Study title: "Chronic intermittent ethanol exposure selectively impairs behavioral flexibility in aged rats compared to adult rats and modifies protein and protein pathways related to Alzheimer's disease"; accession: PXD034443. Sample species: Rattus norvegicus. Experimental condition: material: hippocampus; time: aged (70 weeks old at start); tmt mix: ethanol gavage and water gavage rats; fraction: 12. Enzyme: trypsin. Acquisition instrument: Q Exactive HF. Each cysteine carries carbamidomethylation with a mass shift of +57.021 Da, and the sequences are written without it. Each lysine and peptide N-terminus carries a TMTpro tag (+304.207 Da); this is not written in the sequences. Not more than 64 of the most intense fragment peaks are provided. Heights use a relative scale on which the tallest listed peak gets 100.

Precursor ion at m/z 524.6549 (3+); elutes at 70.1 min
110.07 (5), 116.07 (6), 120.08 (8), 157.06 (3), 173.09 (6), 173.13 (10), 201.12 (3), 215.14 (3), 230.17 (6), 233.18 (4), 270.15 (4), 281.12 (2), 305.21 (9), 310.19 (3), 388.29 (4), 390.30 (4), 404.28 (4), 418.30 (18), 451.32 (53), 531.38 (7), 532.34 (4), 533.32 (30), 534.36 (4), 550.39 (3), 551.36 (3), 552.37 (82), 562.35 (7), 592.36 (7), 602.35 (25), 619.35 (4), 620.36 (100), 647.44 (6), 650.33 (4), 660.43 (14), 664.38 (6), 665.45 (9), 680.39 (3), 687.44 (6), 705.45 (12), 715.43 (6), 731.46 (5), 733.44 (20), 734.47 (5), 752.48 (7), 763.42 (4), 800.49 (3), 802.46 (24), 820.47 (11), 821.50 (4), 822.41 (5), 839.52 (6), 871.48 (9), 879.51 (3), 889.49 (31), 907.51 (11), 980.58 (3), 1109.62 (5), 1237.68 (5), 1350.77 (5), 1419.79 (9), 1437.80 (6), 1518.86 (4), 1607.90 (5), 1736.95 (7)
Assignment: IDSISSLTK (near certain)
Modified residues: only the fixed ones; Formula: C57[13C]14H124N12[15N]4O22; Calculated mass: 1570.9427 Da; Share of listed intensity explained: 72%; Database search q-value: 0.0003; Protein's organism: Rattus norvegicus; Measured neutral mass: 1570.943 Da; Stretches of unproven order: none
Assigned peaks: {"SI-CO internal": 173.13, "SI internal": 201.12, "LT internal": 215.14, "tag ion": 305.21, "a(1)": 390.30, "b(1)": 418.30, "y(1)": 451.32, "b(2)": 533.32, "y(2)-H2O": 534.36, "y(2)": 552.37, "a(3)": 592.36, "b(3)-H2O": 602.35, "b(3)": 620.36, "y(3)-H2O": 647.44, "y(3)": 665.45, "a(4)": 705.45, "b(4)-H2O": 715.43, "b(4)": 733.44, "y(4)-H2O": 734.47, "y(4)": 752.48, "b(5)-H2O": 802.46, "b(5)": 820.47, "y(5)-H2O": 821.50, "y(5)": 839.52, "a(6)": 879.51, "b(6)-H2O": 889.49, "b(6)": 907.51}